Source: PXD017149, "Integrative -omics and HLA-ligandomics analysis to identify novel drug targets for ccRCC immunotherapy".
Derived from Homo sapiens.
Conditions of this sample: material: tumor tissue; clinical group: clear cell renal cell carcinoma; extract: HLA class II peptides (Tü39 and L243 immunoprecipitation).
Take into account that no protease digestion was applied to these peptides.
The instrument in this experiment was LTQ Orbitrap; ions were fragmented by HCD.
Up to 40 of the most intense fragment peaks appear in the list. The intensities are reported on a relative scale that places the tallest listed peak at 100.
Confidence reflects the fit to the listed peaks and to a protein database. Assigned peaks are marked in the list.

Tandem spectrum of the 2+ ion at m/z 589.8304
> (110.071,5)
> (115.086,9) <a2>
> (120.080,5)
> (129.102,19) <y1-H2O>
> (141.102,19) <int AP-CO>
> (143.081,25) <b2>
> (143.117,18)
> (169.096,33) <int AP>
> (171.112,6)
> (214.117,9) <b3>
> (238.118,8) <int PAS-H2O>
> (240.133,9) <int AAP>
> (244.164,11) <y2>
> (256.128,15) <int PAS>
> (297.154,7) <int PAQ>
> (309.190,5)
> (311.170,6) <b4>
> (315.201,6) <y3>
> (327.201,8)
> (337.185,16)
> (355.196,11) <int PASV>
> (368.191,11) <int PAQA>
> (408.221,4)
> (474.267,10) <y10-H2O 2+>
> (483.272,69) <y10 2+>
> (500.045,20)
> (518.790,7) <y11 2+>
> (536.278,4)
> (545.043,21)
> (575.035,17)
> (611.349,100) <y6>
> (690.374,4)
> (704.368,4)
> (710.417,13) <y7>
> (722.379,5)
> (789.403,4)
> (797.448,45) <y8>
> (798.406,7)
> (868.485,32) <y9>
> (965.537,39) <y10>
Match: AAAPASVPAQAPK
Confidence: 99%
Modifications: none | Chemical formula: C52H87N15O16 | Theoretical neutral mass: 1177.6455 Da | Precursor mass error: +0.6 ppm | Share of listed intensity explained: 77% | Bond coverage: 8 of 12 | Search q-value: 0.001 | Protein match: Large ribosomal subunit protein eL29 (RPL29, P47914) | Protein positions: 137-149 | Taxon: Homo sapiens